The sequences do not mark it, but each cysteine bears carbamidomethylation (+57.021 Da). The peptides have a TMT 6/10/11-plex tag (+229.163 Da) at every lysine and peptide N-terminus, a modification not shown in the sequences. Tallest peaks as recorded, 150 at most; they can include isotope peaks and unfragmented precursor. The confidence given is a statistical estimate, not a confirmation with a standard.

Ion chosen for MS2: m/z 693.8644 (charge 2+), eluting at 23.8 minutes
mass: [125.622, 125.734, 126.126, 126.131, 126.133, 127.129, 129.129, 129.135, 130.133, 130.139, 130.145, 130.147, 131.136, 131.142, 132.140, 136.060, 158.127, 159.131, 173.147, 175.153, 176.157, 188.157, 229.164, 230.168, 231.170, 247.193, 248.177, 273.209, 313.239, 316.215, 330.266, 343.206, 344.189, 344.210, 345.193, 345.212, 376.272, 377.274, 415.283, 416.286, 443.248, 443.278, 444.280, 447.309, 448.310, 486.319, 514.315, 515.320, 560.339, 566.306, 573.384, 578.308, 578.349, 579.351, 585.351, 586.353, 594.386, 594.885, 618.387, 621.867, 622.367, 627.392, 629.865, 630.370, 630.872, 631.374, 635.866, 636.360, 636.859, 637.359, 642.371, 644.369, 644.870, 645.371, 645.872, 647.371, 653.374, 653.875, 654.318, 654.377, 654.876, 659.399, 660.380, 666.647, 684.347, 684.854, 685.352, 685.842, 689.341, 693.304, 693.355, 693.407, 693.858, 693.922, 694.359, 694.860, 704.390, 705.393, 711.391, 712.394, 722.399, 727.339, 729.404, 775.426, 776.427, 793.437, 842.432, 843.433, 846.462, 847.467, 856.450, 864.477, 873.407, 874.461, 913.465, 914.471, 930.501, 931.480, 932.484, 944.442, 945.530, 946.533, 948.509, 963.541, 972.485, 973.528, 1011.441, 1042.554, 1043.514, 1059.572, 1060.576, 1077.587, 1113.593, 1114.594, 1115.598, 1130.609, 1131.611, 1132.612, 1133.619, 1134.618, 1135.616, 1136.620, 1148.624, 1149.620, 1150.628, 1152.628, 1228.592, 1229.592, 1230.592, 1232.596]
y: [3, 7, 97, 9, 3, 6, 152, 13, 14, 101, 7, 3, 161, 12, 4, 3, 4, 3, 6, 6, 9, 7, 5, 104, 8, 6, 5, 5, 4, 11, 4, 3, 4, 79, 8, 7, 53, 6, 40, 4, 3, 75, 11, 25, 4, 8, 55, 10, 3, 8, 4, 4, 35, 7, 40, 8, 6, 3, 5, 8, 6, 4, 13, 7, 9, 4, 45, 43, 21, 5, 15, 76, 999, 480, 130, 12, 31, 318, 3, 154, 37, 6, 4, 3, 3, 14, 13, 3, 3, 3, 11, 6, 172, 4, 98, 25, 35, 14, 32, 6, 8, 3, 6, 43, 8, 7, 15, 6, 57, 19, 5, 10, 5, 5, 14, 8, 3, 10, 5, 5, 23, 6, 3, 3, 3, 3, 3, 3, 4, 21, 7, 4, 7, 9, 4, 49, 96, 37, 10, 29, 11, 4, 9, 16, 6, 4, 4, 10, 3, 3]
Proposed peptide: NVAAGS[+79.9663]MAK, probability 99%
Calculated monoisotopic mass: 1385.7144 Da | Error: -0.1 ppm | Cleavages seen: 8 of 8 | Source protein: Phosphoribosylaminoimidazole-succinocarboxamide synthase (purC, Q97J95) | Position in protein: 95-103 | Neutral mass: 1385.714 Da | Residues whose order the peaks leave open: none
Explained peaks:
126.126 reporter ion
126.131 reporter ion
126.133 reporter ion
127.129 reporter ion
129.129 reporter ion
129.135 reporter ion
130.133 reporter ion
130.139 reporter ion
130.145 reporter ion
130.147 reporter ion
131.136 reporter ion
131.142 reporter ion
132.140 reporter ion 13C
230.168 whole tag
231.170 whole tag 13C
316.215 a1
344.210 b1
345.212 b1 13C
376.272 y1
377.274 y1 13C
415.283 a2
416.286 a2 13C
443.278 b2
444.280 b2 13C
447.309 y2
448.310 y2 13C
486.319 a3
514.315 b3
515.320 b3 13C
560.339 y3-H2O
578.349 y3
579.351 y3 13C
585.351 b4
586.353 b4 13C
642.371 b5
644.870 parent-H3PO4^2
645.371 parent-H3PO4^2 13C
645.872 parent-H3PO4^2 13C2
647.371 y4-H3PO4
684.854 parent-H2O^2
685.352 parent-H2O^2 13C
693.858 parent^2
694.359 parent^2 13C
694.860 parent^2 13C2
704.390 y5-H3PO4
705.393 y5-H3PO4 13C
711.391 b6-H3PO4
712.394 b6-H3PO4 13C
727.339 y4-H2O
775.426 y6-H3PO4
776.427 y6-H3PO4 13C
842.432 b7-H3PO4
843.433 b7-H3PO4 13C
846.462 y7-H3PO4
847.467 y7-H3PO4 13C
873.407 y6
913.465 b8-H3PO4
914.471 b8-H3PO4 13C
944.442 y7
945.530 y8-H3PO4
946.533 y8-H3PO4 13C
1011.441 b8
1043.514 y8

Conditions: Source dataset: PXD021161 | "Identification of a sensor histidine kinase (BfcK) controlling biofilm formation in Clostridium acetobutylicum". Taxon: Clostridium acetobutylicum. Phosphoproteomic comparison of Clostridium acetobutylicum strains, including a histidine kinase (bfcK) disruptant that loses biofilm formation, grown in P2 medium. Cells were sampled at 12 h (exponential) and 36 h (solventogenesis) and analysed by TMT-labelled proteomics and phosphoproteomics. The sample: medium: P2 fermentation medium. Proteolysis was carried out with trypsin. The measurements used Q Exactive as the mass spectrometer and HCD for fragmentation.